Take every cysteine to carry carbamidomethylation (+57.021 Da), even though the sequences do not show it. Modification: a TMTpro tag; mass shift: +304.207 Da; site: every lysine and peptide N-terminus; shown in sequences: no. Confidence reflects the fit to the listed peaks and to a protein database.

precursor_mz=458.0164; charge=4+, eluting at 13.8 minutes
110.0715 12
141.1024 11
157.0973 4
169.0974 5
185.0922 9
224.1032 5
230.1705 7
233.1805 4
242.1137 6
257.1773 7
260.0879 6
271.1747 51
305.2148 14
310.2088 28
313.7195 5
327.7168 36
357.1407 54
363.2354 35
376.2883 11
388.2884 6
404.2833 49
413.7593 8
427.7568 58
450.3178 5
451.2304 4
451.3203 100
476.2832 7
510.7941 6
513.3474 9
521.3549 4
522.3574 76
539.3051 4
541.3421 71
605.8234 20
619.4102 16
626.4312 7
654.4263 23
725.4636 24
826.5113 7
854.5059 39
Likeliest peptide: VHLAEPSGDPAK
Match probability: 0.99
Not ruled out: none found
Chemical formula: C69[13C]14H135N17[15N]4O24
Theoretical neutral mass: 1828.0340 Da
Mass error: +1.4 ppm
Cleavages seen: 9 of 11
Organism: Mus musculus
Observed mass: 1828.036 Da
Ions assigned: {"110.0715": "imm H", "141.1024": "internal PA-CO", "157.0973": "internal PS-CO", "169.0974": "internal PA", "185.0922": "internal PS", "224.1032": "internal PSG-H2O", "242.1137": "internal PSG", "260.0879": "internal SGD", "271.1747": "b_2²⁺", "305.2148": "intact tag", "310.2088": "y_3²⁺", "327.7168": "b_3²⁺", "357.1407": "internal PSGD", "363.2354": "b_4²⁺", "376.2883": "a_1", "404.2833": "b_1", "427.7568": "b_5²⁺", "451.2304": "internal HLAE", "451.3203": "y_1", "476.2832": "b_6²⁺", "510.7941": "b_7-H2O²⁺", "513.3474": "a_2", "522.3574": "y_2", "539.3051": "b_8-H2O²⁺", "541.3421": "b_2", "605.8234": "b_9²⁺", "619.4102": "y_3", "626.4312": "a_3", "654.4263": "b_3", "725.4636": "b_4", "826.5113": "a_5", "854.5059": "b_5"}

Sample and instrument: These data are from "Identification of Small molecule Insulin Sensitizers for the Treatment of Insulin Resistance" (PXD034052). The origin of the sample is Mus musculus. Conditions of this sample: multiplex: pooled TMTpro-16plex channels of mixed experimental conditions. Proteins were proteolysed with trypsin. Tandem mass spectra were obtained on Orbitrap Eclipse by means of HCD fragmentation.